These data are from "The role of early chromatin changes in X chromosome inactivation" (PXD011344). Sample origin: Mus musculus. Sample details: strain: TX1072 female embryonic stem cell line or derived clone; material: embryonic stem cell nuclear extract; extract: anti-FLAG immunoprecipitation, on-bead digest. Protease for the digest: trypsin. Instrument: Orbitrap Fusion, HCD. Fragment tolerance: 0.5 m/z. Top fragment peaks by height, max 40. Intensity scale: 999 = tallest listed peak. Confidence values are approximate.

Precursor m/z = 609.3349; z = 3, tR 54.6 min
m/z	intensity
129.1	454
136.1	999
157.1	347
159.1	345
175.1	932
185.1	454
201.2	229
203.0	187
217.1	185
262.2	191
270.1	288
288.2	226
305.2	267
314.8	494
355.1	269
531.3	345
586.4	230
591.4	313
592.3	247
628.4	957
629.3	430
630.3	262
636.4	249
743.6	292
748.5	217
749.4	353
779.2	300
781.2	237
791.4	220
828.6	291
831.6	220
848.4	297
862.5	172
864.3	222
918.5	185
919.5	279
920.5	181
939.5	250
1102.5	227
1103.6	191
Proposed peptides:
  VAVATLTHEQM(ox)IDLLR (90%)
  VAVVTLSHDQM(ox)IDLLR (5%)
Modified residues: oxidation on M11
Error: +3.3 ppm
Explained intensity: 26%
Bond coverage: 8 of 15
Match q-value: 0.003
Protein match: Signal-induced proliferation-associated 1-like protein 2 (Sipa1l2, Q80TE4)
Residues: 998-1013
Organism: Mus musculus
Order not shown by the fragments: T5-L6, T7-D13
Ion assignments for the first candidate: y1-H2O 157.1 | y1 175.1 | y3^2 201.2 | b3 270.1 | y2 288.2 | y10^2 636.4 | y12^2 743.6 | y13^2 779.2 | y14^2 828.6 | y15^2 864.3